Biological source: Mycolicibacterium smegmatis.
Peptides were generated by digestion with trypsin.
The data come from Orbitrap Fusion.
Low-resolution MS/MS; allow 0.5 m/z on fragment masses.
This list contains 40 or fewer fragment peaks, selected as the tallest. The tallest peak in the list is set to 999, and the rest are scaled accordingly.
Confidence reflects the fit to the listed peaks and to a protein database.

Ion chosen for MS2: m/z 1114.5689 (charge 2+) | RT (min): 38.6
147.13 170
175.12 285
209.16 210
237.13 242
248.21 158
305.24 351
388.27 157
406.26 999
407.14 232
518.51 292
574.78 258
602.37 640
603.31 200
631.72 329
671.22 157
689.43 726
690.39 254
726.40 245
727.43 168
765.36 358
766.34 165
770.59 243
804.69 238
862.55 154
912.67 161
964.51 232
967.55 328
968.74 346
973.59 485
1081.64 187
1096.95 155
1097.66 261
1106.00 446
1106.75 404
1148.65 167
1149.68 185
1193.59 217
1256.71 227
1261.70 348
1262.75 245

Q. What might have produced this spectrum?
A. HVAERGDQAALIYDSPVTGTK
Probability correct: 99%
Lower-ranked matches: -

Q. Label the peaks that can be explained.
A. y1 = 147.13, a2 = 209.16, b2 = 237.13, y2 = 248.21, y3 = 305.24, y4-H2O = 388.27, y4 = 406.26, y4 M+1 = 407.14, b10^2 = 518.51, b11^2 = 574.78, y6 = 602.37, y6 M+1 = 603.31, b12^2 = 631.72, y7 = 689.43, y7 M+1 = 690.39, b7 = 765.36, b7 M+1 = 766.34, b14^2 = 770.59, b16^2 = 862.55, b9 = 964.51, y9 = 967.55, precursor-H2O^2 = 1106.00, b11 = 1148.65, y11 = 1193.59, b12 = 1261.70, b12 M+1 = 1262.75

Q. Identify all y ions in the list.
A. y1, y2, y3, y4, y6, y7, y9 and y11.

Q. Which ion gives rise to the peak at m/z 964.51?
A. Ion b9 is the peak at m/z 964.51: the first 9 residues (HVAERGDQA), charge 1+.